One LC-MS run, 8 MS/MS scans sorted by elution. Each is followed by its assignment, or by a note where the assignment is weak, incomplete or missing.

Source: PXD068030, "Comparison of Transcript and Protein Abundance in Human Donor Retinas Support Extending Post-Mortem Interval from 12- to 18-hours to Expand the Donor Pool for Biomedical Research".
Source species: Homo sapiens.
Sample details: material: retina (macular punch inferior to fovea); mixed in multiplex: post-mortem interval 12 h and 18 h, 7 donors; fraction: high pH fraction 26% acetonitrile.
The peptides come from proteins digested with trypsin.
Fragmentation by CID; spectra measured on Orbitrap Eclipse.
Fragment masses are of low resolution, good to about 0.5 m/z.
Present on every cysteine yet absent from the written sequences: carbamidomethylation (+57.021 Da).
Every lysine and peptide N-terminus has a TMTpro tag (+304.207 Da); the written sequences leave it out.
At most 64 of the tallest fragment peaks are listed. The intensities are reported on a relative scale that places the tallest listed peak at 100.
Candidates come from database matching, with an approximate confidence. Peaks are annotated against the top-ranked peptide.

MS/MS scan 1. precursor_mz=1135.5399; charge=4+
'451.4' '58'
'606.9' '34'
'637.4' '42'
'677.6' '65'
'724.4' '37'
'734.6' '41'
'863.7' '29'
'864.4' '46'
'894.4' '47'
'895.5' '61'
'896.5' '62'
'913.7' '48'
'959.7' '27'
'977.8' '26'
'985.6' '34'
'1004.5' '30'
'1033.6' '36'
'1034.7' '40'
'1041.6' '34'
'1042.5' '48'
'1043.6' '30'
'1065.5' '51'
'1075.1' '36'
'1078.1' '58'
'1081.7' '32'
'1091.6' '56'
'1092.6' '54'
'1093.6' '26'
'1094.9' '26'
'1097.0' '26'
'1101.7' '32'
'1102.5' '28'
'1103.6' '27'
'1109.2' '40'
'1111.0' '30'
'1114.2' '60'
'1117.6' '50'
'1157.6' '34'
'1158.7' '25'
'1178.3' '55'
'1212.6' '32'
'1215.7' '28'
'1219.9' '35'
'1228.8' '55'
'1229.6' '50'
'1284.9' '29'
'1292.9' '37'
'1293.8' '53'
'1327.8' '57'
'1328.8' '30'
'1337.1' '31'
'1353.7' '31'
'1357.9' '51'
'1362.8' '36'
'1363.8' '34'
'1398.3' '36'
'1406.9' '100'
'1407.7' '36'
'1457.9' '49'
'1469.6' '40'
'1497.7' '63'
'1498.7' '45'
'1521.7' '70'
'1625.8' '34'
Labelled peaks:
451.4  y1+
637.4  y2+
724.4  y3+
895.5  y5+
1042.5  y6+
1157.6  y7+
1353.7  y9+
977.8  y14++
1178.3  y18++
1228.8  y19++
894.4  b5+
1065.5  b7+
1212.6  b8+
1497.7  b11+
1625.8  b12+
1406.9  b23++
1284.9  y20++ or b21-NH3++
1043.6  y6+ isotope
1158.7  y7+ isotope
1498.7  b11+ isotope
Likeliest peptide: VCGLCGNFDGIQNN[Deamidated]DLTSSNLQVEEDPVDFGNSWK picked at isotope +1
Confidence: 35%
Also possible: VCGLCGNFDGIQN[Deamidated]NDLTSSNLQVEEDPVDFGNSWK picked at isotope +1 (30%); VCGLCGNFDGIQNNDLTSSN[Deamidated]LQVEEDPVDFGNSWK picked at isotope +1 (10%); VCGLCGNFDGIQ[Deamidated]NNDLTSSNLQVEEDPVDFGNSWK picked at isotope +1 (5%)

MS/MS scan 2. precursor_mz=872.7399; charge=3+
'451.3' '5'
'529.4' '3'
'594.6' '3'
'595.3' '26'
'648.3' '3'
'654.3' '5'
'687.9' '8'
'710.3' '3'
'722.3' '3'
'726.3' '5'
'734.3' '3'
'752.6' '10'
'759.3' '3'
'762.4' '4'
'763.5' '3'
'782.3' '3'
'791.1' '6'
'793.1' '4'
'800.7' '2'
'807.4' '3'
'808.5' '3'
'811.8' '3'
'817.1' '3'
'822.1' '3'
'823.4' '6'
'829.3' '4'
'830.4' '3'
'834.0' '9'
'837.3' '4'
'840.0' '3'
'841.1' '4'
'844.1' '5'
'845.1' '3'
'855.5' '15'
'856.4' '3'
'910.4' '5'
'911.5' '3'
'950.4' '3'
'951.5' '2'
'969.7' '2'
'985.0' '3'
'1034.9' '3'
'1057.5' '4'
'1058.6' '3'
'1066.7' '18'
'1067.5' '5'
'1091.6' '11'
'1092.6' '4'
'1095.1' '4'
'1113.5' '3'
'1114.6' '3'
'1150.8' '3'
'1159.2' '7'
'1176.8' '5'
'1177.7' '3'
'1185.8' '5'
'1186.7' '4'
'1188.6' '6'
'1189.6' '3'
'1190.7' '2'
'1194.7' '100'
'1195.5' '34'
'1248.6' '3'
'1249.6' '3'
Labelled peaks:
648.3  y6+
762.4  y7+
950.4  y9+
1113.5  y10+
782.3  b4+
910.4  b5+
1188.6  b7+
687.9  b8++
752.6  b9++
834.0  b10++
1066.7  b14++
1194.7  b17++
911.5  b5+ isotope
1189.6  b7+ isotope
Likeliest peptide: EYANQFMWEYSTNYGQAPL
Confidence: 90%
Also possible: none close
PTMs: only the fixed ones; Precursor error: +0.6 ppm; Backbone bonds with an ion: 10 of 18; Protein match: Vitamin D-binding protein (GC, P02774)

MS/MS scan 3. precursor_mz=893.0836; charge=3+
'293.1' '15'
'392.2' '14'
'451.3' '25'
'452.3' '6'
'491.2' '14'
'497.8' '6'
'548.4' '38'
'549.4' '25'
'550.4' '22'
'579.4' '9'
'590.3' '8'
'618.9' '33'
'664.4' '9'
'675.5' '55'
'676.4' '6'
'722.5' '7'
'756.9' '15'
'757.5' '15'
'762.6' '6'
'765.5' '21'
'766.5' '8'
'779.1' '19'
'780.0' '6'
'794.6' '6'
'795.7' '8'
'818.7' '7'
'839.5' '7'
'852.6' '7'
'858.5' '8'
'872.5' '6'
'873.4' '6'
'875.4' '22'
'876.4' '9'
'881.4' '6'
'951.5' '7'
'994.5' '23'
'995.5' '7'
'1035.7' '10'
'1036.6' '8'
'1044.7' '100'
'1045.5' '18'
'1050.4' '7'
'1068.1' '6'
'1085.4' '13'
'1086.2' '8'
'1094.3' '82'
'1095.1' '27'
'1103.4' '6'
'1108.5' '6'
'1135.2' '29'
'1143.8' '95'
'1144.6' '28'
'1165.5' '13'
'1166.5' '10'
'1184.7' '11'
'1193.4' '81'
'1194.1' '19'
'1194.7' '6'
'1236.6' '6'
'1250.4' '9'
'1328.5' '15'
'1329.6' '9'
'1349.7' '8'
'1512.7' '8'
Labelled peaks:
293.1  y2+
392.2  y3+
491.2  y4+
590.3  y5+
1050.4  y8+
1165.5  y9+
1328.5  y10+
881.4  b5+
994.5  b6+
497.8  b6++
1108.5  b7+
1236.6  b8+
618.9  b8++
1349.7  b9+
675.5  b9++
1512.7  b10+
756.9  b10++
951.5  b13++
1044.7  b14++
1094.3  b15++
1143.8  b16++
1193.4  b17++
1250.4  b18++
872.5  y7-H2O+
873.4  y7-NH3+
1035.7  b14-H2O++
995.5  b6+ isotope
1166.5  y9+ isotope
1329.6  y10+ isotope
Likeliest peptide: EANFDINQLYDCNWVVVNC
Confidence: 90%
Also possible: none close
PTMs: only the fixed ones; Precursor error: +0.6 ppm; Backbone bonds with an ion: 13 of 18; Protein match: 2-oxoglutarate dehydrogenase complex component E1 (OGDH, Q02218)

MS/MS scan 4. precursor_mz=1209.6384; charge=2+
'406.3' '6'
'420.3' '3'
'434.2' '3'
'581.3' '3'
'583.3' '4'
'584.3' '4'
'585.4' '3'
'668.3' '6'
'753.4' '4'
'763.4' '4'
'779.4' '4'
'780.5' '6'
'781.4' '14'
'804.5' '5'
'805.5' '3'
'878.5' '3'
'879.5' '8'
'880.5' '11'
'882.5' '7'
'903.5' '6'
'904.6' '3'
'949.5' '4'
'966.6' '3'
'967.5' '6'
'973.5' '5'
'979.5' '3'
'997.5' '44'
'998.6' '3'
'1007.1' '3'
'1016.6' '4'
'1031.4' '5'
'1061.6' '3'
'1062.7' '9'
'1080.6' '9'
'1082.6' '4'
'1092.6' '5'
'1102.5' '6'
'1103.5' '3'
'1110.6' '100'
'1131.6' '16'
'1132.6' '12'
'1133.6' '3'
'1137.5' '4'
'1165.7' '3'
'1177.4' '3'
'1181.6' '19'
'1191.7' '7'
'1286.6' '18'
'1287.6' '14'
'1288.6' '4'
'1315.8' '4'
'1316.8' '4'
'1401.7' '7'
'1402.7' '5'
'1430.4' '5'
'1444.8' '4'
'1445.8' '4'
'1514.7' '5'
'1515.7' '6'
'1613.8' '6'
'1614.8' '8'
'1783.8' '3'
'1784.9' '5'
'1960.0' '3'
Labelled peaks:
973.5  y8+
1102.5  y9+
1286.6  y11+
1401.7  y12+
1514.7  y13+
1613.8  y14+
406.3  b1+
804.5  b5+
903.5  b6+
1016.6  b7+
1131.6  b8+
1315.8  b10+
1444.8  b11+
997.5  y18-H2O++
805.5  b5+ isotope
904.6  b6+ isotope
1103.5  y9+ isotope
1132.6  b8+ isotope
1287.6  y11+ isotope
1316.8  b10+ isotope
1402.7  y12+ isotope
1445.8  b11+ isotope
1515.7  y13+ isotope
Likeliest peptide: TPMGIVLDALEQQEEGINR picked at isotope +1
Confidence: 90%
Also possible: none close
PTMs: only the fixed ones; Backbone bonds with an ion: 7 of 18; Protein match: PRA1 family protein 3 (ARL6IP5, O75915)

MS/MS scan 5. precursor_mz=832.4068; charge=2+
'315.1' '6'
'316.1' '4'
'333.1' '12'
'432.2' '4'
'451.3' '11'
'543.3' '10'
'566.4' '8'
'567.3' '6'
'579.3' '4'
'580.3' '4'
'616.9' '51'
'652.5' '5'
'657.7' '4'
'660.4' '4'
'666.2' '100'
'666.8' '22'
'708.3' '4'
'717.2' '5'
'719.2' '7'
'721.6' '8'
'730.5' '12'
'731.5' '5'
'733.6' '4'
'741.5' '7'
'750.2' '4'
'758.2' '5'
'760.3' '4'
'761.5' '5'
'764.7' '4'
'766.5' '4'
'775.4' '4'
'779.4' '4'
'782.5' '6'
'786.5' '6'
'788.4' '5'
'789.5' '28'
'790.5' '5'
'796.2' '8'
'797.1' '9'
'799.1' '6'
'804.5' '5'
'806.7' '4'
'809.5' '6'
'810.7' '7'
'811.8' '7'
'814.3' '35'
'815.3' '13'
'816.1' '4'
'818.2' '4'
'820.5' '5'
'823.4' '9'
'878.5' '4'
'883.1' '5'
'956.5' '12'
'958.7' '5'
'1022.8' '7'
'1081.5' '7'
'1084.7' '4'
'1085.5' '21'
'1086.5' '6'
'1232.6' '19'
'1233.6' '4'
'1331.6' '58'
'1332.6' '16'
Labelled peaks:
333.1  y2+
432.2  y3+
579.3  y4+
708.3  y5+
580.3  b2+
809.5  b4+
956.5  b5+
1085.5  b6+
1232.6  b7+
1331.6  b8+
315.1  y2-H2O+
823.4  prec-H2O++
1086.5  b6+ isotope
1233.6  b7+ isotope
1332.6  b8+ isotope
Likeliest peptide: FQDNFEFVQW
Confidence: 99%
Also possible: none close
PTMs: only the fixed ones; Precursor error: -0.8 ppm; Backbone bonds with an ion: 6 of 9; Protein match: Microtubule-associated protein RP/EB family member 1 (MAPRE1, Q15691)

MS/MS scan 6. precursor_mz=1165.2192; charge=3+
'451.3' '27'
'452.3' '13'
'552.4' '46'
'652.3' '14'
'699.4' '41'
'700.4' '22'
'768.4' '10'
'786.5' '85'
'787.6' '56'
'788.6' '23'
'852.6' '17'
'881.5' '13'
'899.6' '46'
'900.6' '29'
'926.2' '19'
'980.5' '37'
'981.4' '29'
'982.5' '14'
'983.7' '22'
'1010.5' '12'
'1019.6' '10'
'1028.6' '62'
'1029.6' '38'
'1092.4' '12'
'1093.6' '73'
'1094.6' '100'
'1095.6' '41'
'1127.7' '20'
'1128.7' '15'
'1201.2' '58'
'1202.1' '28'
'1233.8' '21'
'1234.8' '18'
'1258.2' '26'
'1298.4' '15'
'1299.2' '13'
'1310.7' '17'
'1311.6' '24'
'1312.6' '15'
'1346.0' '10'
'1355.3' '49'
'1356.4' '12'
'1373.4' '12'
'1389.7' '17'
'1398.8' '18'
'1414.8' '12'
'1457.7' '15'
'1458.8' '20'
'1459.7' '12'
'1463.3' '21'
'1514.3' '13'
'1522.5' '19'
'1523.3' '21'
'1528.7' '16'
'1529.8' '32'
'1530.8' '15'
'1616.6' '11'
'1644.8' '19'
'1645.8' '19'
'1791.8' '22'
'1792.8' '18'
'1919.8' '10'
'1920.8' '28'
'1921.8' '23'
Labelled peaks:
451.3  y1+
552.4  y2+
699.4  y3+
786.5  y4+
899.6  y5+
1028.6  y6+
1127.7  y7+
1414.8  y10+
852.6  y12++
926.2  y13++
983.7  y14++
1092.4  y16++
1201.2  y18++
652.3  b3+
980.5  b6+
1093.6  b7+
1310.7  b9+
1457.7  b10+
1528.7  b11+
1919.8  b14+
1233.8  b19++
1522.5  b24++
768.4  y4-H2O+
881.5  y5-H2O+ or b5+
700.4  y3+ isotope
787.6  y4+ isotope
900.6  y5+ isotope
981.4  b6+ isotope
1029.6  y6+ isotope
1128.7  y7+ isotope
Likeliest peptide: FAENDVIGCFADFECGN[Deamidated]DVELSFTK
Confidence: 80%
Also possible: none close

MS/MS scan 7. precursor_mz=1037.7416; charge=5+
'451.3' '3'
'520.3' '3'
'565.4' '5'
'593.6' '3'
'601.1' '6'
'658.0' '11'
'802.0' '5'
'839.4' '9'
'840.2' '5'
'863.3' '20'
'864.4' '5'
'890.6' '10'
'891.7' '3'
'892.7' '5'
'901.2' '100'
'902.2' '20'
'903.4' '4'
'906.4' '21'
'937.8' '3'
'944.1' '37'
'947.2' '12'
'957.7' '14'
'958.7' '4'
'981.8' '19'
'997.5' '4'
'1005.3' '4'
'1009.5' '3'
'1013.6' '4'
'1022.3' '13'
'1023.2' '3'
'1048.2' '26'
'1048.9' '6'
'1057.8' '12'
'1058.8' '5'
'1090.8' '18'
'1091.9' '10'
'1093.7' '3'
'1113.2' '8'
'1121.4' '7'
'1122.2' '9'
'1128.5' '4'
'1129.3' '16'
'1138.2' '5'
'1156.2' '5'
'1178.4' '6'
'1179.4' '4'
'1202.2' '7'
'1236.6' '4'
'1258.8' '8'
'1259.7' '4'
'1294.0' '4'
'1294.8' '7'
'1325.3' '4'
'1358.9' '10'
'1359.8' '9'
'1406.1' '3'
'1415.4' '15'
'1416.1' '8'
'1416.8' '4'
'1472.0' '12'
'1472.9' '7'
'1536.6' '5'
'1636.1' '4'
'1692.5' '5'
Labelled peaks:
451.3  y1+
565.4  y2+
901.2  y10++
957.7  y11++
1022.3  y12++
1057.8  y13++
1178.4  y15++
890.6  y18+++
658.0  b6++
944.1  b10++
1202.2  b14++
1294.0  b16++
1358.9  b17++
1415.4  b18++
1472.0  b19++
1692.5  b23++
Likeliest peptide: EVYGKEPWECEEEELAEILQAELPDADKYEINK picked at isotope +1
Confidence: 98%
Also possible: none close
PTMs: only the fixed ones; Backbone bonds with an ion: 14 of 32; Protein match: Rod cGMP-specific 3',5'-cyclic phosphodiesterase subunit alpha (PDE6A, P16499)

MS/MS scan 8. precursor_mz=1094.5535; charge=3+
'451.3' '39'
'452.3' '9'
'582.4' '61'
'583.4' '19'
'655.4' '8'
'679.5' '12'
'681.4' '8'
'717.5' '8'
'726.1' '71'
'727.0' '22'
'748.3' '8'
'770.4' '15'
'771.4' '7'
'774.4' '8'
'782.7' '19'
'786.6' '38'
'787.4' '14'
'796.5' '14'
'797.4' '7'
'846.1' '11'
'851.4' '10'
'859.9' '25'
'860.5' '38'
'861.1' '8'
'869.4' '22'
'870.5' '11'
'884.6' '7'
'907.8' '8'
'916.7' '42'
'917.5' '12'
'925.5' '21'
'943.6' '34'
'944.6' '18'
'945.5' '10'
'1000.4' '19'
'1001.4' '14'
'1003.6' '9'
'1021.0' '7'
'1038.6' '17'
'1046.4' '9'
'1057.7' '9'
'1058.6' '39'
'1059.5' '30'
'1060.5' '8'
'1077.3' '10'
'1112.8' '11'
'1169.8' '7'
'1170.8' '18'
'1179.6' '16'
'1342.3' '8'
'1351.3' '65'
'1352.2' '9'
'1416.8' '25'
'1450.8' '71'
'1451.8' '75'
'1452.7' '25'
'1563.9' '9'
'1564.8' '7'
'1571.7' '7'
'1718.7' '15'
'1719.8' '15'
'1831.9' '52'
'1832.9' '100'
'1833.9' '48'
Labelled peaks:
451.3  y1+
582.4  y2+
681.4  y3+
796.5  y4+
925.5  y5+
1038.6  y6+
1450.8  y10+
726.1  y10++
1563.9  y11+
782.7  y11++
884.6  y13++
1112.8  y17++
679.5  b3+
943.6  b5+
1058.6  b6+
1571.7  b11+
786.6  b11++
1718.7  b12+
859.9  b12++
1831.9  b13+
916.7  b13++
1179.6  b18++
851.4  b12-H2O++ or b12-NH3++
452.3  y1+ isotope
583.4  y2+ isotope
797.4  y4+ isotope
944.6  b5+ isotope
1059.5  b6+ isotope
1451.8  y10+ isotope
1564.8  y11+ isotope
1719.8  b12+ isotope
Likeliest peptide: VFQTYDPEDN[Deamidated]GFIPDSLLEDVMK
Confidence: 90%
Also possible: none close
PTMs: deamidation on N10; Precursor error: +1.2 ppm; Backbone bonds with an ion: 13 of 22; Protein match: Ubiquitin carboxyl-terminal hydrolase MINDY-3 (MINDY3, Q9H8M7)